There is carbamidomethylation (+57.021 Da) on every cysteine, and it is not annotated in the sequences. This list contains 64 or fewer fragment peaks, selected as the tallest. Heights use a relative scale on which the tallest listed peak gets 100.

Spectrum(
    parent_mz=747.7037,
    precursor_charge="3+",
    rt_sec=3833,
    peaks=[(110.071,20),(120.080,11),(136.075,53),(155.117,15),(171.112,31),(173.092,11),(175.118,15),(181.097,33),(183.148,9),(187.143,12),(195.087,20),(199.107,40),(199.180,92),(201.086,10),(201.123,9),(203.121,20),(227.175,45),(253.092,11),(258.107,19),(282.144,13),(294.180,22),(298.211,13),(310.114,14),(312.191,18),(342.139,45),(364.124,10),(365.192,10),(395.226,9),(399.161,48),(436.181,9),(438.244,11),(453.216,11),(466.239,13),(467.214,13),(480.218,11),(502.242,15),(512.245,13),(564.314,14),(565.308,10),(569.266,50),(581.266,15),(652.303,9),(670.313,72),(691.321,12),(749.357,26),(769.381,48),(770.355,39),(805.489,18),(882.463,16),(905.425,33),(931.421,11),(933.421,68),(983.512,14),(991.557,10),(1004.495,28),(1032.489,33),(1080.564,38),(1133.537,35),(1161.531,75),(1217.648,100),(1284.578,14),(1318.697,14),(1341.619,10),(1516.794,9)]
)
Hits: {"VMDRPGNYVEPTIVTGLGHDA": "firm"}
Modified residues: none; Elemental formula: C97H153N27O32S; Mass error: -0.1 ppm; Intensity explained: 64%; Bonds covered: 13 of 20; Species: Homo sapiens; Observed mass: 2240.089 Da; Order taken from the database: V1-R4, P5-N7, H19-A21
Identified fragments: 110.071 immonium H; 136.075 immonium Y; 171.112 internal-GL; 181.097 internal-PT-H2O; 195.087 internal-GH; 199.107 internal-PT; 201.123 internal-VT; 203.121 a2; 253.092 internal-HD; 294.180 internal-PTI-H2O; 310.114 internal-GHD; 312.191 internal-PTI; 342.139 y3; 365.192 internal-GLGH; 399.161 y4; 467.214 b8^2; 502.242 b4; 512.245 y5; 569.266 y6; 581.266 b10^2; 652.303 y7-H2O; 670.313 y7; 769.381 y8; 770.355 b7; 882.463 y9; 905.425 a8; 933.421 b8; 983.512 y10; 1004.495 a9; 1032.489 b9; 1080.564 y11; 1133.537 a10; 1161.531 b10; 1341.619 b12-H2O

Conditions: The biological source of the sample is Homo sapiens. Conditions of this sample: clinical group: histologically normal; time: adult; material: rectum; extract: basic reversed-phase peptide fractionation; method: basic reversed-phase fractionation, LTQ Orbitrap Elite; fraction: 11. Fragmentation = HCD.